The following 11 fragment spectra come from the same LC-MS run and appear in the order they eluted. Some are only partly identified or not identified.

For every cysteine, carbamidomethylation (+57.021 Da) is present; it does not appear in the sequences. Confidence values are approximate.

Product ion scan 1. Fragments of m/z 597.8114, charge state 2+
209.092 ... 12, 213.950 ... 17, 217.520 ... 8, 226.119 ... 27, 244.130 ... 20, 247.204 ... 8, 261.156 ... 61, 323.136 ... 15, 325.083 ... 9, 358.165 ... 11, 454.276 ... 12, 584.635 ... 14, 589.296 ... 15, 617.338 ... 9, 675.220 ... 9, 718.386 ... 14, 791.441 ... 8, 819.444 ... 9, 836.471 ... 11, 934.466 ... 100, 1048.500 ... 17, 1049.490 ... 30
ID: RPK(+72.02)YTTDNK (0.90)
Fragment matches:
* 261.156 = y2
* 454.276 = b3
* 617.338 = b4
* 718.386 = b5
* 819.444 = b6
* 934.466 = b7
* 1048.500 = b8
* 244.130 = y2-NH3
* 791.441 = a6
* 589.296 = p-NH3^2

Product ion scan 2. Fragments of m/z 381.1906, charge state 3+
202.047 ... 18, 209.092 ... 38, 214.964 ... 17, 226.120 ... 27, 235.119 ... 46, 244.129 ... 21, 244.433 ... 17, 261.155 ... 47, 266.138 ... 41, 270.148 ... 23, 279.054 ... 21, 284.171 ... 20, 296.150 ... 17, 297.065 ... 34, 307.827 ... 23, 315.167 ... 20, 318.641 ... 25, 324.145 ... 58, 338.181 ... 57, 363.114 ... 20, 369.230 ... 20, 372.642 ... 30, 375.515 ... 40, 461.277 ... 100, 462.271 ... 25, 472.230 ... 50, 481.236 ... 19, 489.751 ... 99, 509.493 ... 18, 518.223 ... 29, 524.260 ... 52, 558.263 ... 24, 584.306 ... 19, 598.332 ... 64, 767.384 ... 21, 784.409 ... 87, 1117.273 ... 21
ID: YGHWHK(+72.02)NK (0.90)
Fragment matches:
* 261.155 = y2
* 461.277 = y3
* 598.332 = y4
* 784.409 = y5
* 307.827 = y6^3
* 489.751 = y7^2
* 244.129 = y2-NH3
* 767.384 = y5-NH3
* 481.236 = y7-NH3^2
* 375.515 = p-NH3^3
* 518.223 = internal GHWH
* 524.260 = internal WHK(+72.02)

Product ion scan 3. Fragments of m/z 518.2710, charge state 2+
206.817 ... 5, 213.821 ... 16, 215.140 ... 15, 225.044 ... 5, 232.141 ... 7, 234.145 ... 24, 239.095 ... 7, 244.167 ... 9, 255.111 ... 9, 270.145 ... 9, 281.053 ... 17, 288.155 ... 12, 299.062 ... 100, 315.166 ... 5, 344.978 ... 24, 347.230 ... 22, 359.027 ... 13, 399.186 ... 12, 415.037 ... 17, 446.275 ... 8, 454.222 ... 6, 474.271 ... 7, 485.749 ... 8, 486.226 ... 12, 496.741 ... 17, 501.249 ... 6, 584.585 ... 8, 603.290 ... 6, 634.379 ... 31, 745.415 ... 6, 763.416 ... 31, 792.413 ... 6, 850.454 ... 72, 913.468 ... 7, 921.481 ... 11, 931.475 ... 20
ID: NASESK(+72.02)LSK (0.75)
Fragment matches:
* 234.145 = y2
* 347.230 = y3
* 634.379 = y5
* 763.416 = y6
* 850.454 = y7
* 921.481 = y8
* 745.415 = y6-H2O
* 255.111 = b3-H2O

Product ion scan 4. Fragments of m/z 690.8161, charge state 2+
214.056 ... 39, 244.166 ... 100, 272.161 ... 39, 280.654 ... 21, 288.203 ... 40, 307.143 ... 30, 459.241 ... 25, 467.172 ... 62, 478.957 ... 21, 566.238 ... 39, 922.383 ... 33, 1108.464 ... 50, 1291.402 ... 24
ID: K(+72.02)AWNNQVCCK with an M+1 precursor (0.90)
Fragment matches:
* 307.143 = y2
* 467.172 = y3
* 566.238 = y4
* 922.383 = y7
* 1108.464 = y8
* 272.161 = b2
* 244.166 = a2

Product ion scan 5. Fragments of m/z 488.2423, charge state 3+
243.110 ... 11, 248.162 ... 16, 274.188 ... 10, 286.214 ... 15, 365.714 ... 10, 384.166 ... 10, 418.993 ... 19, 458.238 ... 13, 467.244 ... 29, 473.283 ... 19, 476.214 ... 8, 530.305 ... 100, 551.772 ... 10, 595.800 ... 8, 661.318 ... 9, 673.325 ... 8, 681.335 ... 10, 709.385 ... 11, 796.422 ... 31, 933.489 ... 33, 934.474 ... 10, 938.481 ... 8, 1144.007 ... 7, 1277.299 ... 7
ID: TGNAWHSK(+72.02)NFTK (0.75)
Fragment matches:
* 248.162 = y2
* 709.385 = y5
* 796.422 = y6
* 933.489 = y7
* 467.244 = y7^2
* 595.800 = y9^2
* 681.335 = y11^2
* 458.238 = y7-H2O^2
* 551.772 = y8-NH3^2
* 243.110 = internal GNA

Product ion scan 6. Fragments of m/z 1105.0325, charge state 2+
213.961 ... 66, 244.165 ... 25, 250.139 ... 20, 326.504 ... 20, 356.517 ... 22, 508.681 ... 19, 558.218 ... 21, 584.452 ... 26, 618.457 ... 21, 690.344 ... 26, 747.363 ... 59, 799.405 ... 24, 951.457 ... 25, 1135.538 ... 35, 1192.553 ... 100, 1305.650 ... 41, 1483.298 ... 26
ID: K(+72.02)ASGSGGGSAALGPSGFGPSGGSGTK with an M+1 precursor (0.40)
Fragment matches:
* 690.344 = y8
* 747.363 = y9
* 951.457 = y11
* 1135.538 = y13
* 1192.553 = y14
* 1305.650 = y15
* 244.165 = a2

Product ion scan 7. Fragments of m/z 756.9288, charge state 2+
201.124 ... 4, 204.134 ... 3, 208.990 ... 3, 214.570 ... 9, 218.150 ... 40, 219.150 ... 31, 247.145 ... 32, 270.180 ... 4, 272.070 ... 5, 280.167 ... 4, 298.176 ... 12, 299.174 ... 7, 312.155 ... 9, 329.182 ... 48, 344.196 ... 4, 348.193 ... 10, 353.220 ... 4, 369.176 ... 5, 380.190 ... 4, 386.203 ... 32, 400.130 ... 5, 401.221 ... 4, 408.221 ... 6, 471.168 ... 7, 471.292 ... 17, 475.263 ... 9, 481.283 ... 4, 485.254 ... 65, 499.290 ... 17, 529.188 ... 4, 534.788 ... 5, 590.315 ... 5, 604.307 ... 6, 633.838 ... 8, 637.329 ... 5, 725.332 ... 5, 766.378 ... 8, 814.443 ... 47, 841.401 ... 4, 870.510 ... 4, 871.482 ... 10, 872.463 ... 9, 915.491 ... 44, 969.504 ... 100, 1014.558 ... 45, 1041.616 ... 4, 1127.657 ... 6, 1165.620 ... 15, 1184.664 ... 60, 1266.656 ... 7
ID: K(+72.02)QGIVTPIEAQTR (0.90)
Fragment matches:
* 475.263 = y4
* 604.307 = y5
* 814.443 = y7
* 915.491 = y8
* 1014.558 = y9
* 1184.664 = y11
* 329.182 = b2
* 386.203 = b3
* 499.290 = b4
* 312.155 = b2-NH3
* 369.176 = b3-NH3
* 481.283 = b4-H2O
* 471.292 = a4
* 201.124 = internal VT
* 270.180 = internal GIV
* 280.167 = internal VTP-H2O
* 298.176 = internal VTP
* 299.174 = internal QGI

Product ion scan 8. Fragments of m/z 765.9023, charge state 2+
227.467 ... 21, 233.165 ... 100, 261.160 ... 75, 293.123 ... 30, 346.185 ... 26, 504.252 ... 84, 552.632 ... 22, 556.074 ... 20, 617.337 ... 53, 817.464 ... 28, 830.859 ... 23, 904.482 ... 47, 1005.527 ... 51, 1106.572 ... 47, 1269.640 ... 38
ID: LFYTTSK(+72.02)LGTGNR with an M+1 precursor (0.90)
Fragment matches:
* 346.185 = y3
* 504.252 = y5
* 617.337 = y6
* 817.464 = y7
* 904.482 = y8
* 1005.527 = y9
* 1106.572 = y10
* 1269.640 = y11
* 261.160 = b2
* 233.165 = a2

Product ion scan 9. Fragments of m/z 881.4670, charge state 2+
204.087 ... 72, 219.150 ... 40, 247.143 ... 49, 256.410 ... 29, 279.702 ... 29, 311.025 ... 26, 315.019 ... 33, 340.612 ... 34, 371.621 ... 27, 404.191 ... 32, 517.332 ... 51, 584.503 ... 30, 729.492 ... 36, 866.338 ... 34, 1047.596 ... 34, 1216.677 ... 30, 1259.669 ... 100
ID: VFANAPDSACVIGLK(+72.02)K (0.35) / VFANAPDSACVIGLKK(+72.02) (0.05)
Fragment matches for the leading candidate:
* 517.332 = y4
* 729.492 = y6
* 1047.596 = y9
* 1259.669 = y11
* 247.143 = b2
* 219.150 = a2
* 404.191 = internal FANA

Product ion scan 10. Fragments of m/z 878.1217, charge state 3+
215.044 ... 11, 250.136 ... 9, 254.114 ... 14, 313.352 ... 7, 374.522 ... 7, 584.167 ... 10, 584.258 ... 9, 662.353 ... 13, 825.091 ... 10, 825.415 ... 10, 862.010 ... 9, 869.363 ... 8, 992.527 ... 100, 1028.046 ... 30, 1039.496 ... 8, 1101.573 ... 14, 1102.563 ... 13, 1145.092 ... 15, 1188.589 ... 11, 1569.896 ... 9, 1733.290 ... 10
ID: SAPSSFAPAGK(+72.02)SLCFRPGPALPSTR with an M+1 precursor (0.40)
Fragment matches:
* 992.527 = y18^2
* 1028.046 = y19^2
* 1101.573 = y20^2
* 1145.092 = y21^2
* 1188.589 = y22^2
* 825.091 = y23^3

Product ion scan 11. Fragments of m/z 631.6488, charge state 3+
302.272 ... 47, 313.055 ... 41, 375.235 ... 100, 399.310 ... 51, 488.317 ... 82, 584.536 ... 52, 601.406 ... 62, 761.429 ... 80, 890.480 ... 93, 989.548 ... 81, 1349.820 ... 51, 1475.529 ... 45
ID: SEETNTEIVECILK(+72.02)R (0.40)
Fragment matches:
* 375.235 = y2
* 488.317 = y3
* 601.406 = y4
* 761.429 = y5
* 890.480 = y6
* 989.548 = y7

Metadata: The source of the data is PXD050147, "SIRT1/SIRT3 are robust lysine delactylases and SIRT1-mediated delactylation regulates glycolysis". Species of origin: Homo sapiens. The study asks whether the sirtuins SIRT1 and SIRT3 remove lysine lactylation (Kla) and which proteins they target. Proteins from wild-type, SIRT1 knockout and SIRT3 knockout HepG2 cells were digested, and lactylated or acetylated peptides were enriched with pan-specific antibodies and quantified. The sample: strain: HepG2; material: cells; health: hepatoblastoma; genotype: SIRT1 knockout; extract: lysine lactylation peptide enrichment (pan anti-Kla). Proteolytic enzyme: trypsin. Instrument: Q Exactive HF (fragmentation by HCD).